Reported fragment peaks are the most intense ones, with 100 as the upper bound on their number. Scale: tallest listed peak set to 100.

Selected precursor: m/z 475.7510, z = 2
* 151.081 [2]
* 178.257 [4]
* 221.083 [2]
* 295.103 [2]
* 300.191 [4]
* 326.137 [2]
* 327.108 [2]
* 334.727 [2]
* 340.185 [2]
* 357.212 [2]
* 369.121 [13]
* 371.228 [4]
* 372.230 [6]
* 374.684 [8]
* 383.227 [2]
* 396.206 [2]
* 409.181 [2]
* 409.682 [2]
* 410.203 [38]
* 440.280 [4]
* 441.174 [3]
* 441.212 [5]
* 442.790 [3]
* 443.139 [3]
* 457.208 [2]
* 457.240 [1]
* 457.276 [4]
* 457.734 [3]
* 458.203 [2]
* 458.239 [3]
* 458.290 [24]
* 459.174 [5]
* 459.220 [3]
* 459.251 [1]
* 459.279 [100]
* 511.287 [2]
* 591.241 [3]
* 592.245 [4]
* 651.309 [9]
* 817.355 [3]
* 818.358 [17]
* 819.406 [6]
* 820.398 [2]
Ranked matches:
  NPDIPNPAL (0.90)
Intensity explained: 7%
Order not fixed by the main ion series: N1-I4, P5-N6, P7-A8
What each peak is: [(300.191, "y3"), (511.287, "y5"), (651.309, "b6"), (819.406, "b8")]

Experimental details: Taxonomy: Homo sapiens. Digestion: none; peptides measured without protease treatment. Data were collected with CID fragmentation on Orbitrap Fusion Lumos.